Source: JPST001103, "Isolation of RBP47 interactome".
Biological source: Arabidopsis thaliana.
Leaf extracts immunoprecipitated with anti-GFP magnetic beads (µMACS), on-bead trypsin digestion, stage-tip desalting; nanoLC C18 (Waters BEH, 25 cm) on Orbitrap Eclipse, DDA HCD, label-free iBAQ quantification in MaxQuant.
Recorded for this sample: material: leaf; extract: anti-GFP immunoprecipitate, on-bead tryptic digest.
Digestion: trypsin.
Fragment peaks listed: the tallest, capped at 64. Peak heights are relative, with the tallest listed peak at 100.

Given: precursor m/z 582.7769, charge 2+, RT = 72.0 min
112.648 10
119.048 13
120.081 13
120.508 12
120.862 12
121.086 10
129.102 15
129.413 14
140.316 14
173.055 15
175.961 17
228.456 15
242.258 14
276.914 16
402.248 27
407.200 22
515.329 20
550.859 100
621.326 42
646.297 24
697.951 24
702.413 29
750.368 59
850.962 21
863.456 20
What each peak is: y6 = 750.368, y5 = 621.326, y7 = 863.456, b2 = 173.055, y1-H2O = 129.102
Putative peptide: GDEIETLMEK
Match confidence: secure, 99%
Mods: none; Chemical formula: C48H81N11O20S; Mass error: +1.1 ppm; Backbone bonds with an ion: 4 of 9